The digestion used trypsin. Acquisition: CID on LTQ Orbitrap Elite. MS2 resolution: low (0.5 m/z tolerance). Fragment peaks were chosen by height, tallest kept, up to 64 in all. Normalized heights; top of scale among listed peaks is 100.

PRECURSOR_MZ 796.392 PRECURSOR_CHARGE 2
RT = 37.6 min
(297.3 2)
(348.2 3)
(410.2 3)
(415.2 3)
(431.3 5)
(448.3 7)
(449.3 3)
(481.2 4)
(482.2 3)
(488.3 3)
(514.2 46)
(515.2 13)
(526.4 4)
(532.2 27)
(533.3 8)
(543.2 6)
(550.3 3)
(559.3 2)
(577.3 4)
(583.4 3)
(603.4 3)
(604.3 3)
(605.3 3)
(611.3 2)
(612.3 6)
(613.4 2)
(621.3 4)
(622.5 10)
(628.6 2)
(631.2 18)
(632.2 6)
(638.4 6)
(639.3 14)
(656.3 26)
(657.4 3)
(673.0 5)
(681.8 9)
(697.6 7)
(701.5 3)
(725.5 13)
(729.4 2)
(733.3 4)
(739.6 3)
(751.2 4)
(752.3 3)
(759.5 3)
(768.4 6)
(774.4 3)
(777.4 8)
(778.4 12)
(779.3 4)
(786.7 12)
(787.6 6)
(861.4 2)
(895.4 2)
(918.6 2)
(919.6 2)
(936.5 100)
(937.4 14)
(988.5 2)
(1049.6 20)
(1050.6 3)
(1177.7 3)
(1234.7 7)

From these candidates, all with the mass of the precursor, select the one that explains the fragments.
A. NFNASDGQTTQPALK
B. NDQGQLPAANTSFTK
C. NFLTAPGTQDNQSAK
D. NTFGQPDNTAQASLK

B = NDQGQLPAANTSFTK.

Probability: 99%
Annotated peaks: 936.5 [y9] | 656.3 [b6] | 1049.6 [y10] | 639.3 [b6-NH3] | 937.4 [y9 13C] | 725.5 [a7] | 681.8 [y13 2+] | 1234.7 [y12] | 543.2 [b5] | 638.4 [b6-H2O] | 768.4 [y7] | 1050.6 [y10 13C] | 1177.7 [y11] | 657.4 [b6 13C] | 415.2 [b4] | 583.4 [y5] | 895.4 [b9]